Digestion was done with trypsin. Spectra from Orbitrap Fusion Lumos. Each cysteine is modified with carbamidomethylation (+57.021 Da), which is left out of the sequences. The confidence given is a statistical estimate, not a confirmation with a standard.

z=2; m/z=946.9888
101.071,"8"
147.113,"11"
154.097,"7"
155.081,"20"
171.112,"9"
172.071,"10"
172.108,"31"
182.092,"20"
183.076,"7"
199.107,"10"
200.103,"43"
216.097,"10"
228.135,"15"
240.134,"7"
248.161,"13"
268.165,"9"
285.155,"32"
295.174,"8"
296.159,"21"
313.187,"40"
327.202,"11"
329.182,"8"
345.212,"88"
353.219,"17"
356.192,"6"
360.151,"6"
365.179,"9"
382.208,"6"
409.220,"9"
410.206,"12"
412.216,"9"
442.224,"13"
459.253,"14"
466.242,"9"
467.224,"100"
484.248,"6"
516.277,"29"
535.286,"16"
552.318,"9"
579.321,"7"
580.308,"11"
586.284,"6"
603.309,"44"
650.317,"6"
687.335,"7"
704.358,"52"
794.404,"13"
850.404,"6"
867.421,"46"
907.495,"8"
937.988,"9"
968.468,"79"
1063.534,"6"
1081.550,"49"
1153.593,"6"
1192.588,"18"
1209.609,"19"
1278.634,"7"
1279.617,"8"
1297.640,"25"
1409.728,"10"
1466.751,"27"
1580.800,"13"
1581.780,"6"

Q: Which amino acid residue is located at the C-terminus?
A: Lysine, i.e. K.

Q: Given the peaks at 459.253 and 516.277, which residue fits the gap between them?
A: A difference of 57.024 is observed; it matches glycine (G), residue mass 57.021.

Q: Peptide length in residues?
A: It has 18 residues.

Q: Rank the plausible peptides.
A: QALNGLSQLTYTSGNPTK
Chance of being right: 99%

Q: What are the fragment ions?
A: 101.071 [a1], 147.113 [y1], 171.112 [int. GL], 172.071 [int. NG], 172.108 [a2], 182.092 [b2-18], 183.076 [b2-17], 199.107 [int. PT], 200.103 [b2], 216.097 [int. SQ], 228.135 [int. LN], 248.161 [y2], 285.155 [int. LNG], 295.174 [b3-18], 296.159 [b3-17], 313.187 [b3], 327.202 [y3-18], 329.182 [int. LSQ], 345.212 [y3], 356.192 [int. ALNG], 360.151 [int. TSGN], 409.220 [b4-18], 410.206 [b4-17], 442.224 [y4-17], 459.253 [y4], 466.242 [b5-18], 467.224 [b5-17], 484.248 [b5], 516.277 [y5], 579.321 [b6-18], 580.308 [b6-17], 586.284 [y6-17], 603.309 [y6], 687.335 [y7-17], 704.358 [y7], 867.421 [y8], 907.495 [b9-18], 937.988 [p-18^2], 968.468 [y9], 1063.534 [y10-18], 1081.550 [y10], 1192.588 [y11-17], 1209.609 [y11], 1278.634 [y12-18], 1279.617 [y12-17], 1409.728 [y13], 1466.751 [y14], 1580.800 [y15]